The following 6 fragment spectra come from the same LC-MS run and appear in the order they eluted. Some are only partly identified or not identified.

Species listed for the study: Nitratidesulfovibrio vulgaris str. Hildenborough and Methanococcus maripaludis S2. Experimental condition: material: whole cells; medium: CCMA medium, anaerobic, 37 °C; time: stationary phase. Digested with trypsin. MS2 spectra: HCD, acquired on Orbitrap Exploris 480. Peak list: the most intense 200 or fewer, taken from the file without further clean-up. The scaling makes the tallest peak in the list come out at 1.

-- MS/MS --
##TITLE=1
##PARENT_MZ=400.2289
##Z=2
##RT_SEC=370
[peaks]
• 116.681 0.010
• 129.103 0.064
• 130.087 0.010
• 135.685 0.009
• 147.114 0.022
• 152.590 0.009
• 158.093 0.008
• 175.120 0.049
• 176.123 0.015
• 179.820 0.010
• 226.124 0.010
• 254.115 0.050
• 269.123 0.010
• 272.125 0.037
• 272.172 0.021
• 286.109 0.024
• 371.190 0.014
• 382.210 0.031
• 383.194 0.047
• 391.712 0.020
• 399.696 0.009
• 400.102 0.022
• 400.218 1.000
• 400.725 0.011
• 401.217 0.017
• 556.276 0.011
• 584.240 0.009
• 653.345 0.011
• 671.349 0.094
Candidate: unidentified

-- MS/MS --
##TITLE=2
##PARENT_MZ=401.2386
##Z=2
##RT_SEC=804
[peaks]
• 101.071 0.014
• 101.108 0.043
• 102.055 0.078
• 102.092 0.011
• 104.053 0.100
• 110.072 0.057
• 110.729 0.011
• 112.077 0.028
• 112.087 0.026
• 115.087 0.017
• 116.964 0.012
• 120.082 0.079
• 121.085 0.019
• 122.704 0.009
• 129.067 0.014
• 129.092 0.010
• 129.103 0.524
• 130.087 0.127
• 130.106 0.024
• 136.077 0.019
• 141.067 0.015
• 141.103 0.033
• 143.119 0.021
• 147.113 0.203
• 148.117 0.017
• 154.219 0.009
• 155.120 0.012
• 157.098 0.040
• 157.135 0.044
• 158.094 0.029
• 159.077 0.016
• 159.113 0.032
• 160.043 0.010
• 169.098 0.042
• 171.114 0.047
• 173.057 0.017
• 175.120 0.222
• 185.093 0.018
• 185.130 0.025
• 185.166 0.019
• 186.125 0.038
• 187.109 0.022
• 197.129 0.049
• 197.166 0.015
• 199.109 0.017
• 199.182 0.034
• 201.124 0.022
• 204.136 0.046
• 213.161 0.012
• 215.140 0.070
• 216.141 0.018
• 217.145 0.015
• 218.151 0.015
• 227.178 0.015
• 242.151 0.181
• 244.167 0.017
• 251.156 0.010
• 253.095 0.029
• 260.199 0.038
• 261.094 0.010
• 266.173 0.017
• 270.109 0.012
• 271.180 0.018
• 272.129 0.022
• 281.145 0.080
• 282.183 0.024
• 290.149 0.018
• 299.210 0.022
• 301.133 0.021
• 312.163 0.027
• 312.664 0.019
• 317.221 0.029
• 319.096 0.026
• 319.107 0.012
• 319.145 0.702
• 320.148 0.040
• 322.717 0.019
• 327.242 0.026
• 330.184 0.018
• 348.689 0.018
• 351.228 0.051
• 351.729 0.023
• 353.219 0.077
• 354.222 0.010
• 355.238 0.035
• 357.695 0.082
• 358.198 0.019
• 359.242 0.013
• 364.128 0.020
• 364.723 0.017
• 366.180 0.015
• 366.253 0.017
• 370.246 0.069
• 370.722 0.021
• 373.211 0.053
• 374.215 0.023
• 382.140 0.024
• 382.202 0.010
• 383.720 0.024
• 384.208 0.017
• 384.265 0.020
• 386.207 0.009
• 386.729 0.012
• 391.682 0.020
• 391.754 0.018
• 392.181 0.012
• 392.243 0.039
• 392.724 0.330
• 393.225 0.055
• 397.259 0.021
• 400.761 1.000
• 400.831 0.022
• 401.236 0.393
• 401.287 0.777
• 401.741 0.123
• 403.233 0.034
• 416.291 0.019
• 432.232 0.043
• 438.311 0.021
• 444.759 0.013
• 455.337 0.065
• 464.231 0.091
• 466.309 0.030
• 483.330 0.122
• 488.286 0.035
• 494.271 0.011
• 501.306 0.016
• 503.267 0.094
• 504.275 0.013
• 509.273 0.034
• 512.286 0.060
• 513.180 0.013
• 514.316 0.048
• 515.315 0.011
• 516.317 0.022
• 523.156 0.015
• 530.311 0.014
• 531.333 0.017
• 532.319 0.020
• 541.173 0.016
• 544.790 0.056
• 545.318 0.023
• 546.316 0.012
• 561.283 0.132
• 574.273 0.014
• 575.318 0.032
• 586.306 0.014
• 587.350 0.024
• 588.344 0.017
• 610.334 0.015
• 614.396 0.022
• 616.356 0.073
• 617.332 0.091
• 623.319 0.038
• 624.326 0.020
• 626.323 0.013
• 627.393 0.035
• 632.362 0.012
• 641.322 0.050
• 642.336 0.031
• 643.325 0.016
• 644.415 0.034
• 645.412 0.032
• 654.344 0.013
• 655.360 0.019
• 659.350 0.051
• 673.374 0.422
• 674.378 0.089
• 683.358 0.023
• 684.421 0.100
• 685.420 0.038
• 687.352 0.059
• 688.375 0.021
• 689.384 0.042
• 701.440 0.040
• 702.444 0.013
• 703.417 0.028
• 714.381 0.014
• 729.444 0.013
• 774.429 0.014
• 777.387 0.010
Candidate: KQGMIPK
Chance of being right: 25%
Next best: KAGGNKAR (20%)
Explained peaks, taking the likeliest candidate:
101.071 → Imm-Q
101.108 → a1
104.053 → Imm-M
129.103 → y1-H2O
130.087 → y1-NH3
130.106 → y1-H2O 13C
147.113 → y1
148.117 → y1 13C
244.167 → y2
392.724 → prec-NH3²⁺
393.225 → prec-NH3²⁺ 13C
401.236 → prec²⁺
401.741 → prec²⁺ 13C
488.286 → y4
545.318 → y5
546.316 → y5 13C
655.360 → b6
673.374 → y6
674.378 → y6 13C

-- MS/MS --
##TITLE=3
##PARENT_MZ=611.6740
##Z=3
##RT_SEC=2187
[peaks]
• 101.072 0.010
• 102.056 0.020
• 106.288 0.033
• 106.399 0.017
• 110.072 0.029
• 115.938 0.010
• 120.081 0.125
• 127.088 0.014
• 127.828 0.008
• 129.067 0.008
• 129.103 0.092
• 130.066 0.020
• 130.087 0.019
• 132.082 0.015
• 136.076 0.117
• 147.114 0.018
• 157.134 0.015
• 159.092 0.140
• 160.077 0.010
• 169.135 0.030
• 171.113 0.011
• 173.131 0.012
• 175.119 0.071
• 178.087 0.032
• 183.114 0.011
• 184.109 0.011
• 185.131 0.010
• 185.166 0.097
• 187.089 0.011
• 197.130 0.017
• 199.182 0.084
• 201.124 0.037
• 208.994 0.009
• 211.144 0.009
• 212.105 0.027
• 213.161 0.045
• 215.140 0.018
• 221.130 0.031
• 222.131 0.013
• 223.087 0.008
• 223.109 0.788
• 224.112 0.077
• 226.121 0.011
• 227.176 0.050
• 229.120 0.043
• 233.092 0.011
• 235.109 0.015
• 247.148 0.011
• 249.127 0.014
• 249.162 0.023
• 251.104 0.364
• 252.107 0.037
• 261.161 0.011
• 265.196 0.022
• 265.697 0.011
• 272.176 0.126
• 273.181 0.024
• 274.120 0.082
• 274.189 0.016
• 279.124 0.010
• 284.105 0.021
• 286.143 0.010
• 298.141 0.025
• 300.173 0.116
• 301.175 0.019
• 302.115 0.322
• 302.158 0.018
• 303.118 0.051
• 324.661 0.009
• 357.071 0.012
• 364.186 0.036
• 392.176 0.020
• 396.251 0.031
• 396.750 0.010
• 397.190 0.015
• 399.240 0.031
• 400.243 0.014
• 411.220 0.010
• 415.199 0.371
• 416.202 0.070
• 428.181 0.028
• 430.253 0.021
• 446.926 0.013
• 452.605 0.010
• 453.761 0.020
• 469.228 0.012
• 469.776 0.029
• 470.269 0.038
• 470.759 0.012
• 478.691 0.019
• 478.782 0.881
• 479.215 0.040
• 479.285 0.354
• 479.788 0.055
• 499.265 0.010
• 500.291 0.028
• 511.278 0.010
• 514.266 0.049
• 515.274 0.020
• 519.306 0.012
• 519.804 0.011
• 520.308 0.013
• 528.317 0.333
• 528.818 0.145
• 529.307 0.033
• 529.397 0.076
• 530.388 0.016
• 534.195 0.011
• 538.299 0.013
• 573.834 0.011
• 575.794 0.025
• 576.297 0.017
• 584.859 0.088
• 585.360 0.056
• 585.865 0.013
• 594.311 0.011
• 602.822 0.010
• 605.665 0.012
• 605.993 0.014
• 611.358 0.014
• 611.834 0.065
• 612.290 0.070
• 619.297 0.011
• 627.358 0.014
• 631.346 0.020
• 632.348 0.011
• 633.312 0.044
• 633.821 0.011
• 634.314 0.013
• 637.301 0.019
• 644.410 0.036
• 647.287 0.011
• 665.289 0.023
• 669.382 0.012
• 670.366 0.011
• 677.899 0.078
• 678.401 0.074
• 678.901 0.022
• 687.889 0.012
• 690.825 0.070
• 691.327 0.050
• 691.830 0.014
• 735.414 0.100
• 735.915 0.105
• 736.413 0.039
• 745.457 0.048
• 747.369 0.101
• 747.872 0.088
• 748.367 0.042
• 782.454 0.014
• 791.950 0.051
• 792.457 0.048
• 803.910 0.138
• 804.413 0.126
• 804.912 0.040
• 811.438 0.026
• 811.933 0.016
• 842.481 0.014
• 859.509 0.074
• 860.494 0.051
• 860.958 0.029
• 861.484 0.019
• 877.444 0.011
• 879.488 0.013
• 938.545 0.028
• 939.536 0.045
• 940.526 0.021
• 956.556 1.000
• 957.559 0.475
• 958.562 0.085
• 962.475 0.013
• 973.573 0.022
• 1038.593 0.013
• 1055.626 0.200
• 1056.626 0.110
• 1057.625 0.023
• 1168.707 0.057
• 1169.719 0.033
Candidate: ILIIDDEDDIRFSLR
Chance of being right: 90%
Next best: none found
Chemical formula: C81H133N21O27
Monoisotopic mass: 1831.9680 Da
Bond coverage: 9 of 14
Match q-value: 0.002
Explained peaks:
102.056 → Imm-E
120.081 → Imm-F
175.119 → y1
199.182 → a2
227.176 → b2
396.251 → y6²⁺
396.750 → y6²⁺ 13C
453.761 → y7²⁺
511.278 → y8²⁺
575.794 → y9²⁺
576.297 → y9²⁺ 13C
605.665 → prec-H2O³⁺
633.312 → y10²⁺
690.825 → y11²⁺
691.327 → y11²⁺ 13C
691.830 → y11²⁺ 13C2
747.369 → y12²⁺
747.872 → y12²⁺ 13C
748.367 → y12²⁺ 13C2
803.910 → y13²⁺
804.413 → y13²⁺ 13C
804.912 → y13²⁺ 13C2

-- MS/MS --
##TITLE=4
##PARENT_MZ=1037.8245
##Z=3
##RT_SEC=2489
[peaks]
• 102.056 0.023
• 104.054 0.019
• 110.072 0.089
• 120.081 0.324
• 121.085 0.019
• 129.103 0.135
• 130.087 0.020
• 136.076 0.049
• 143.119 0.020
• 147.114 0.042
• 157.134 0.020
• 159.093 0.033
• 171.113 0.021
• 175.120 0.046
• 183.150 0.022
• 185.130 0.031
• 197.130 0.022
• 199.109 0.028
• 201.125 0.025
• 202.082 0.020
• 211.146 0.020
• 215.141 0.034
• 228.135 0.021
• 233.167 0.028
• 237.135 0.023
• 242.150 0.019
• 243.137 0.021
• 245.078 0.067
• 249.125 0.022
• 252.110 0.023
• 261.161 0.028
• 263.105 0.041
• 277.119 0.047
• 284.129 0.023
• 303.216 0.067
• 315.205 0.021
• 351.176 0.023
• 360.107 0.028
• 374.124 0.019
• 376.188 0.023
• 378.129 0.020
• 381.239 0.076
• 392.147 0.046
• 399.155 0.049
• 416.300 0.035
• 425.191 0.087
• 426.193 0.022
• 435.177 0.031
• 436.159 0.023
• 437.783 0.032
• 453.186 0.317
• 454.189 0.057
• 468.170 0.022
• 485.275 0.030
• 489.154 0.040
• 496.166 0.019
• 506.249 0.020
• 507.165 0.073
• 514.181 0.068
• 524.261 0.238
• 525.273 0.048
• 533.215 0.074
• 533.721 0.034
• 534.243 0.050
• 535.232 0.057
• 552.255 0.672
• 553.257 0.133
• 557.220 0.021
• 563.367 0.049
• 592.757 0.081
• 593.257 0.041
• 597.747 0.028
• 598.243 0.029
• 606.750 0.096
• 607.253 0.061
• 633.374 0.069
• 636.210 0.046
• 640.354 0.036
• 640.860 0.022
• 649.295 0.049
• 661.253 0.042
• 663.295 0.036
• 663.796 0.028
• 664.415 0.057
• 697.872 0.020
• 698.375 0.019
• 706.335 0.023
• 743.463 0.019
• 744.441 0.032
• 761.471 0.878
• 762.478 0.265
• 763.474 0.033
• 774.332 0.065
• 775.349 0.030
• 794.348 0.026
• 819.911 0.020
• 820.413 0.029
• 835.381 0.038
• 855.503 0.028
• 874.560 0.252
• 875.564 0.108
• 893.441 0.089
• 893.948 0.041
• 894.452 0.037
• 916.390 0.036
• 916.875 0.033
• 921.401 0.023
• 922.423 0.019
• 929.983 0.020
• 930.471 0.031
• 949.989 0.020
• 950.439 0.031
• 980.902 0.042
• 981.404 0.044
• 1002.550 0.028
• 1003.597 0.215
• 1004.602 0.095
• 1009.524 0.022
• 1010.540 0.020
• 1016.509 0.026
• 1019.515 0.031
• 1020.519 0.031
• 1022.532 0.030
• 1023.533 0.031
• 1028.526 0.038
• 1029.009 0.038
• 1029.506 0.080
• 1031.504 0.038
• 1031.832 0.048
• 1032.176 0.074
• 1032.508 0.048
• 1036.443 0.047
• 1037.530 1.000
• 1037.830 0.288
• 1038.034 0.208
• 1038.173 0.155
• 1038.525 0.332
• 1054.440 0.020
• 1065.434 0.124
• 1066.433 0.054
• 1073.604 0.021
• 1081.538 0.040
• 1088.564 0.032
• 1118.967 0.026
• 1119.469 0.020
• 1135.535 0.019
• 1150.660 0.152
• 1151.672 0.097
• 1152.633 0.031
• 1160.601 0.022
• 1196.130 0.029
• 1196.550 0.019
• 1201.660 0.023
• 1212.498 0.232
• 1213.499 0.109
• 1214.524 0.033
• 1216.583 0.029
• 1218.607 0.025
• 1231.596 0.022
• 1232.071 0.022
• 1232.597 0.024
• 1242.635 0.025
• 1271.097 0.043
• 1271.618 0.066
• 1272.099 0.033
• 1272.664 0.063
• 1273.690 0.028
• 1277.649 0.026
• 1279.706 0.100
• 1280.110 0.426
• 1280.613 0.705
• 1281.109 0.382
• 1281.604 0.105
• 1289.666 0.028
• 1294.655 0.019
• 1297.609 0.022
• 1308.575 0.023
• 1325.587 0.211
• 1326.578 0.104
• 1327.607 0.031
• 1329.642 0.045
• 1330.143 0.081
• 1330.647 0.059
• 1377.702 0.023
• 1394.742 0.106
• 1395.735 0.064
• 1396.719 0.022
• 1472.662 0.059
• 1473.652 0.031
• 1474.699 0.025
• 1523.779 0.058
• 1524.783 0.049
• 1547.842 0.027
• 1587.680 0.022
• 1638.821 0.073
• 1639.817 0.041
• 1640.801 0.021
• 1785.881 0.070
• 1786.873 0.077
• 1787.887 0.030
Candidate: unassigned

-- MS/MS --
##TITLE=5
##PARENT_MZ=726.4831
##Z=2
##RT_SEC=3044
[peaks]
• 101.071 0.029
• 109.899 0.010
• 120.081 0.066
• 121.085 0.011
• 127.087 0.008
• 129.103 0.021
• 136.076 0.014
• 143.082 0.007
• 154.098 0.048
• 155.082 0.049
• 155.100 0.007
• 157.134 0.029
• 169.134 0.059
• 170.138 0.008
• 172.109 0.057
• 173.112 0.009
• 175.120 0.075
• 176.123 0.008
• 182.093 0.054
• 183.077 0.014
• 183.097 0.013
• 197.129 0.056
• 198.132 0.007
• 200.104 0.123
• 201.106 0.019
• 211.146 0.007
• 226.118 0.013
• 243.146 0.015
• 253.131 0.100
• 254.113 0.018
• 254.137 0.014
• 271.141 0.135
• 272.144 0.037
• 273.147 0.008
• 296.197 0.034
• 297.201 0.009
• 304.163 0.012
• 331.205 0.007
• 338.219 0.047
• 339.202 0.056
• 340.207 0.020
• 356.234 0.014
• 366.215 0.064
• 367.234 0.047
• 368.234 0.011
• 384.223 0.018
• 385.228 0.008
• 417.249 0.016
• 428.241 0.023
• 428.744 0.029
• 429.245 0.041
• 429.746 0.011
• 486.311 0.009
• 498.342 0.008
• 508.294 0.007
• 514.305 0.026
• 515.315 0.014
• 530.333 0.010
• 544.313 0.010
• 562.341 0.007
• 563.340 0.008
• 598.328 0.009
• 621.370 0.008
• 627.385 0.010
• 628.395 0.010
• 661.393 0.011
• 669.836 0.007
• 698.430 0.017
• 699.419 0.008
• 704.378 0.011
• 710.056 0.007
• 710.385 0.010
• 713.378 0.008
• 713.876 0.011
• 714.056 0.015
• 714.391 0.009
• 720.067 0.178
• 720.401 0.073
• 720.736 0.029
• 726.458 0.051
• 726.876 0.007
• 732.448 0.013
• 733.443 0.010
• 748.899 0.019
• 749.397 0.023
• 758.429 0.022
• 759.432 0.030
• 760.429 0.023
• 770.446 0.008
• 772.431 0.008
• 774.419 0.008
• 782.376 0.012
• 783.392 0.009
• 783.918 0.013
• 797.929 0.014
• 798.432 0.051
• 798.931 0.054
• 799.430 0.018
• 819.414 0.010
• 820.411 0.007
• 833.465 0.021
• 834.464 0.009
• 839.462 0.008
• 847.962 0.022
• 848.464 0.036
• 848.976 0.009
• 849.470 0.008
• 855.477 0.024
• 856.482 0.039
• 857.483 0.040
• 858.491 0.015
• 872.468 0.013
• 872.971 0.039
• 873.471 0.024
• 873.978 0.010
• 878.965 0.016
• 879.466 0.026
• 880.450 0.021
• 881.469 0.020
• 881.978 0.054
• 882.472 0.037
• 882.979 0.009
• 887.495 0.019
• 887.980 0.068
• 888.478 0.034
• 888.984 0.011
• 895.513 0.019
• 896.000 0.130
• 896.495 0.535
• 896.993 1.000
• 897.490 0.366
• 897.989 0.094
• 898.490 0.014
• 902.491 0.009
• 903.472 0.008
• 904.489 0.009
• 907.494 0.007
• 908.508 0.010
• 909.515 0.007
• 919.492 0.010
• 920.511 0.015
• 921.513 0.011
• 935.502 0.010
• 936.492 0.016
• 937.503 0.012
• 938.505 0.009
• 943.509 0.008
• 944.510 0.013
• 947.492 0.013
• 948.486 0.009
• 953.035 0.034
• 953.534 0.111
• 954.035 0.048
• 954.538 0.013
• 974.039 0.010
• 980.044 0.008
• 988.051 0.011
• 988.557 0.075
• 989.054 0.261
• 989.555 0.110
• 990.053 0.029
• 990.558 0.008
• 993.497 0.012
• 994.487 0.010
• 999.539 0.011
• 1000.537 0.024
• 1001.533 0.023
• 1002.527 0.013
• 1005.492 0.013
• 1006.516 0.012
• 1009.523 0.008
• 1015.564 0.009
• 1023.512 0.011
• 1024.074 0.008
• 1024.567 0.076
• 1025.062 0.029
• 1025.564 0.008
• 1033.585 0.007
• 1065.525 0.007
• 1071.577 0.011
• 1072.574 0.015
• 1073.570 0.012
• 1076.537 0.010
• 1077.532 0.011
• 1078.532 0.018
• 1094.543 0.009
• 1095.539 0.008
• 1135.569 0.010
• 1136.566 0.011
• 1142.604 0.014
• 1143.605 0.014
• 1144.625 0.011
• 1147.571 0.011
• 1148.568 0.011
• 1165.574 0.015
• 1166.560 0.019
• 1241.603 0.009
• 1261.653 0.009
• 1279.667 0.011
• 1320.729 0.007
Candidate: no peptide assigned

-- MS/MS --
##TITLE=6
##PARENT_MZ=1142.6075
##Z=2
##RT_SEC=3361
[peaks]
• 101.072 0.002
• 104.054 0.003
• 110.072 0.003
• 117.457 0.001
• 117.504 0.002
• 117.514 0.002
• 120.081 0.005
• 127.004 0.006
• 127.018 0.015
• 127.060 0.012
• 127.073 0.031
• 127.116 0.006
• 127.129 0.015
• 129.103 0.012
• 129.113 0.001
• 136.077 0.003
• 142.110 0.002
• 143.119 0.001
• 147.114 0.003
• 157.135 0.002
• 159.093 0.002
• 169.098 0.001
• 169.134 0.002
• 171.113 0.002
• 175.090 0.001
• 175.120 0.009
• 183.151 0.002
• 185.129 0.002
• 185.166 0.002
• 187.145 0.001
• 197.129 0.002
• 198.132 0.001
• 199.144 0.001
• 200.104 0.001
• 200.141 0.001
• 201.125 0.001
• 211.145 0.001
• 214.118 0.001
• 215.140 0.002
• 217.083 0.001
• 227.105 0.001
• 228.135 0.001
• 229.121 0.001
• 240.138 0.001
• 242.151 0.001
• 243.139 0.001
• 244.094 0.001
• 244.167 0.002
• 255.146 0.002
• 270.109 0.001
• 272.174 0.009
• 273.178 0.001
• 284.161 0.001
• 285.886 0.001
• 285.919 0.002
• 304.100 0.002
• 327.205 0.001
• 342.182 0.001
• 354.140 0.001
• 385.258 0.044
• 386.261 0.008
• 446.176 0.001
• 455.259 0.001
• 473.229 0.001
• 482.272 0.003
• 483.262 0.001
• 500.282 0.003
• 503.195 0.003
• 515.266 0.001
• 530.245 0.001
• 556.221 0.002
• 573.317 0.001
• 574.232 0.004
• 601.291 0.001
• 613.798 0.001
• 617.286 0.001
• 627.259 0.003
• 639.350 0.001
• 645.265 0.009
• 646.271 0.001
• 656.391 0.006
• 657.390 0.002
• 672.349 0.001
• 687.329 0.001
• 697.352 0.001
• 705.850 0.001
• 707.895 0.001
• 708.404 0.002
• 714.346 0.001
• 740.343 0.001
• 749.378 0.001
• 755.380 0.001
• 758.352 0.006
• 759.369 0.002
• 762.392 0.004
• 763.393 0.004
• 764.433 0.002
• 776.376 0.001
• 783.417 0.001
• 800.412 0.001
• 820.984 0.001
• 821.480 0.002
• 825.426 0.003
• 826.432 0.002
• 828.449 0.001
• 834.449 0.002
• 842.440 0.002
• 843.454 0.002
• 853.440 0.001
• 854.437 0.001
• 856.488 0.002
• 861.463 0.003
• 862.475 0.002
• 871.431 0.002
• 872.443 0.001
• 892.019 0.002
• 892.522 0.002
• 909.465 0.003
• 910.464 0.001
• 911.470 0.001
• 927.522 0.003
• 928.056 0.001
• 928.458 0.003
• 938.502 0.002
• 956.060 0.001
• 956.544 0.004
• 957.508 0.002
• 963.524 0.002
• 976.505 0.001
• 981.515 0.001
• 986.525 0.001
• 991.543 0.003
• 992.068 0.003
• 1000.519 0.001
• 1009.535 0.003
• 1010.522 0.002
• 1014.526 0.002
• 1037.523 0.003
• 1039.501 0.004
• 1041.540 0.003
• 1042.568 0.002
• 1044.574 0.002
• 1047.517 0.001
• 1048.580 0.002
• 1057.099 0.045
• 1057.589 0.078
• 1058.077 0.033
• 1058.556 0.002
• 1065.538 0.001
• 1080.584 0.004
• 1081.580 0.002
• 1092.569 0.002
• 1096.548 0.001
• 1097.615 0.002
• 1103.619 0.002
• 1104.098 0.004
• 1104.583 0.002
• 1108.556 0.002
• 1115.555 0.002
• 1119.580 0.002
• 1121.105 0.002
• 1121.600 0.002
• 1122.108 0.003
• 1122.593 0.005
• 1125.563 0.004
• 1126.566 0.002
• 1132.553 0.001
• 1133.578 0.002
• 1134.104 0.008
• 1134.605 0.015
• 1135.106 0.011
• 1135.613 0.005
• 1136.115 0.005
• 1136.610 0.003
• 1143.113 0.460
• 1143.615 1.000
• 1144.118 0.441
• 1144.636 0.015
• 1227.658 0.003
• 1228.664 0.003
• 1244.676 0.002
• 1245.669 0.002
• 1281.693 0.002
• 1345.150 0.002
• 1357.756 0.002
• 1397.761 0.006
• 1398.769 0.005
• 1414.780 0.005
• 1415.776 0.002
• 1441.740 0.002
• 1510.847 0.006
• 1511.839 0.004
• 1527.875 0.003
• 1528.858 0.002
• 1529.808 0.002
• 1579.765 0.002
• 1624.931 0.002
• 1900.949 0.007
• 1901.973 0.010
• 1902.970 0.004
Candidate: unknown